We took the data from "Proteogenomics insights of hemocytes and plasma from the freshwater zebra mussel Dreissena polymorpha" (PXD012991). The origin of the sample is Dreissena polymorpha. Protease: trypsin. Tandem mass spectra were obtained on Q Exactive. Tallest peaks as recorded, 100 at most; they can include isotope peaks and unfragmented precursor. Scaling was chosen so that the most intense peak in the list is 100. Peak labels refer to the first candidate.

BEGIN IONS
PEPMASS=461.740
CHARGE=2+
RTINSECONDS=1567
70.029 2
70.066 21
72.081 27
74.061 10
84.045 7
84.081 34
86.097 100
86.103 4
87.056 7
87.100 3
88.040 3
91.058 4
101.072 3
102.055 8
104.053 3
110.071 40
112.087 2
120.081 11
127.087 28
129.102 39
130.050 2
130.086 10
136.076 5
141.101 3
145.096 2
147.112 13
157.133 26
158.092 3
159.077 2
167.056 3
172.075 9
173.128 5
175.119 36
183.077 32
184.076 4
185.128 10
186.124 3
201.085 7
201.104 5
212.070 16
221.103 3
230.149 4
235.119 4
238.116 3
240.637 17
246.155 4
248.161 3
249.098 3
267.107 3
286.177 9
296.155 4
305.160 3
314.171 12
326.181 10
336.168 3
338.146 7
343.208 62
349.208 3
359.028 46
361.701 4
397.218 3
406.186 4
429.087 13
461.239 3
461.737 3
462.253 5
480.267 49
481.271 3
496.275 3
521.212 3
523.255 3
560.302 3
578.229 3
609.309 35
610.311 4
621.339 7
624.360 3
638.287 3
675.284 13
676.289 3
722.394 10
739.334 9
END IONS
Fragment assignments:
70.066	imm(P)
84.045	imm(E-H2O)
86.097	imm(L/I)
87.100	imm(L/I) M+1
102.055	a1
110.071	imm(H)
112.087	imm(R-NH3)
130.050	b1
157.133	internal-AL-CO
158.092	y1-NH3
175.119	y1
183.077	b2-H2O
185.128	internal-AL
201.085	b2
235.119	internal-HP
240.637	y4^2+
246.155	y2
249.098	internal-EH-H2O
267.107	internal-EH
286.177	a3
305.160	y5^2+
314.171	b3
326.181	y3-NH3
343.208	y3
361.701	y6^2+
397.218	y7^2+
461.737	precursor^2+
480.267	y4
481.271	y4 M+1
609.309	y5
610.311	y5 M+1
722.394	y6
Candidate sequences:
* (+42.01)-SALEHPAR: 0.99
Modified residues: acetylation on the N-terminus
Calculated monoisotopic mass: 921.4668 Da
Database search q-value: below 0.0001
Protein match: Glutamine synthetase (DPMN_150788, A0A9D4J6N6)
Location: 2-9
Taxon: Dreissena polymorpha
Measured neutral mass: 921.465 Da
Residues the ladder does not order: none